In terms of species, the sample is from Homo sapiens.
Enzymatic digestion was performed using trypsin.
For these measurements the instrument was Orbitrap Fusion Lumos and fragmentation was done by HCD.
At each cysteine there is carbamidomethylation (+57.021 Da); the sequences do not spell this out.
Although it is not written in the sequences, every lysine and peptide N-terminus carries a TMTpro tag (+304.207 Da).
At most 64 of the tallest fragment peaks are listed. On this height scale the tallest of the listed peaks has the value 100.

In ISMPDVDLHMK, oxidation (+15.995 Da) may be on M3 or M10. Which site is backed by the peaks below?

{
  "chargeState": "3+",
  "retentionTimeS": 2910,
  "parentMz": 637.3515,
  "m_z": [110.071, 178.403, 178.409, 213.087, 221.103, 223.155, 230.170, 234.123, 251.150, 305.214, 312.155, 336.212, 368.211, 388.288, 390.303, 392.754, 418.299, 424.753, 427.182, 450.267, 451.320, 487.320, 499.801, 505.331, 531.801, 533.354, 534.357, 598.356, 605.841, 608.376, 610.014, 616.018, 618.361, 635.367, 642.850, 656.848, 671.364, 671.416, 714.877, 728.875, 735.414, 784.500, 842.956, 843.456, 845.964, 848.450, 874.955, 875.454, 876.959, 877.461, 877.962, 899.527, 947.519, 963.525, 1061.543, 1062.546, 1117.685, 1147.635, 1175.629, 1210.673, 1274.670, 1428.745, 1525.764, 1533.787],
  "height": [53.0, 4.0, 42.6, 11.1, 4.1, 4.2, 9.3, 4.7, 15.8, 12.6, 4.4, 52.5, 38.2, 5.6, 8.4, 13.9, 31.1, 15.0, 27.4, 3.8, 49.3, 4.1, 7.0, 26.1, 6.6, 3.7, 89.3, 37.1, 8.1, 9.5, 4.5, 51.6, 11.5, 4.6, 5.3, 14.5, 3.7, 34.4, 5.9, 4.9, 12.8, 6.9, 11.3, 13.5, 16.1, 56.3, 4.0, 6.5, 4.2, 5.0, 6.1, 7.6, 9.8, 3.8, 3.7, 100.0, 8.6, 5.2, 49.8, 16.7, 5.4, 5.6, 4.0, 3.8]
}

Modification at M10 explains b5 at 848.450, b7 at 1062.546 and b8 at 1175.629; modification at M3 does not. Assigned site M10: ISMPDVDLHM[+15.9949]K.

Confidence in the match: 99%
Ions assigned:
- b7, 1062.546
- y2-CH4SO, 534.357
- b5, 848.450
- imm. H, 110.071
- y3-CH4SO++, 336.212
- precursor-CH4SO+++, 616.018
- b8, 1175.629
- y1, 451.320
- y3++, 368.211
- y2, 598.356
- y3-CH4SO, 671.416
- b1, 418.299
- PDVD internal, 427.182
- b2, 505.331
- y8-CH4SO, 1210.673
- LH internal, 251.150
- y4++, 424.753
- b9++, 656.848
- y4-CH4SO++, 392.754
- y3, 735.414
- tag ion, 305.214
- b3-H2O, 618.361
- PD internal, 213.087
- b6, 947.519
- a3, 608.376
- a1, 390.303
- y5-CH4SO, 899.527
- y6-CH4SO++, 499.801
- y4-CH4SO, 784.500
- y6++, 531.801
- y10-CH4SO, 1428.745
- y8, 1274.670
- a8, 1147.635
- PDV internal, 312.155
- LH-CO internal, 223.155
- b2-H2O, 487.320
- y5, 963.525